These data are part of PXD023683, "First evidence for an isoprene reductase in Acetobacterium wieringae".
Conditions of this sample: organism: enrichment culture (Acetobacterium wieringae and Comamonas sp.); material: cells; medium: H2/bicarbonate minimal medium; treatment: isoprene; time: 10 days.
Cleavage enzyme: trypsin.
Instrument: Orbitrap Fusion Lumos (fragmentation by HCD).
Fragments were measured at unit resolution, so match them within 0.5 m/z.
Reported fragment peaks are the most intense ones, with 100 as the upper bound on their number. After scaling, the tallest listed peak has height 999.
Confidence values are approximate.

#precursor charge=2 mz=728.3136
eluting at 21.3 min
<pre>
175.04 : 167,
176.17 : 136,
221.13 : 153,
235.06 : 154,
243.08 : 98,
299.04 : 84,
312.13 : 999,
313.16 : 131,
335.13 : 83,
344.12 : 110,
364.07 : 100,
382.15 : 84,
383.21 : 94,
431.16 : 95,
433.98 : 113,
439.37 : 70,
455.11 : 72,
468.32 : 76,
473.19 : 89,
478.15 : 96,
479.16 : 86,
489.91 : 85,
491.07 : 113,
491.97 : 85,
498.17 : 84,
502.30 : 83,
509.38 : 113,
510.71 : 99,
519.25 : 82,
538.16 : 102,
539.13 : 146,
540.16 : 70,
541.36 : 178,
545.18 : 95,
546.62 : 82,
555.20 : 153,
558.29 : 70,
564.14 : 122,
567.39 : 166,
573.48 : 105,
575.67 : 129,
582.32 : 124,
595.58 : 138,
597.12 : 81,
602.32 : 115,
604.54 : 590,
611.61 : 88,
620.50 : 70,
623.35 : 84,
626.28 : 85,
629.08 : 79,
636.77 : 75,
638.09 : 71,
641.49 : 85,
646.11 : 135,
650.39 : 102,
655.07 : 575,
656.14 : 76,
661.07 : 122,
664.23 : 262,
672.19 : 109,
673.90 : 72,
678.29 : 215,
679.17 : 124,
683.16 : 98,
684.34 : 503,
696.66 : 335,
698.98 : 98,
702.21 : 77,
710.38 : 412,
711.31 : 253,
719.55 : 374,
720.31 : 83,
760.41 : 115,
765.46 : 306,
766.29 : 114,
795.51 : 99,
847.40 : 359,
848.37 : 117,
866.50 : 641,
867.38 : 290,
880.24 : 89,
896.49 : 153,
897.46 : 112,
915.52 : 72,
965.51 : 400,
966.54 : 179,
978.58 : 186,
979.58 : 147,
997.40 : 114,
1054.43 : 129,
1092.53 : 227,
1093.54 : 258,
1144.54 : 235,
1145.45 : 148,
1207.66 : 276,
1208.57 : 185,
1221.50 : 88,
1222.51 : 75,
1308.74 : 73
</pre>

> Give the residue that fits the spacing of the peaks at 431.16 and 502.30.
The peaks are 71.14 apart, matching alanine (A) with residue mass 71.04.

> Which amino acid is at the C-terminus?
R (arginine).

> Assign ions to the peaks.
175.04: y1+, 431.16: y3+, 502.30: y4+, 760.41: y6+, 847.40: y7+, 978.58: y8+, 489.91: y8++, 1092.53: y9+, 1221.50: y10+, 1308.74: y11+, 655.07: y11++, 235.06: b2+, 364.07: b3+, 478.15: b4+, 678.29: b6-H2O+, 719.55: precursor-H2O++, 679.17: b6-H2O+ isotope, 848.37: y7+ isotope, 979.58: y8+ isotope, 1222.51: y10+ isotope

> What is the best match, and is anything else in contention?
M[+15.9949]SENMSEEAQKR - secure

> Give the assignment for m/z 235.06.
It is b2+ at m/z 235.06: the first 2 residues (MS), charge 1+.

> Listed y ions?
y1, y3, y4, y6, y7, y8, y9, y10 and y11.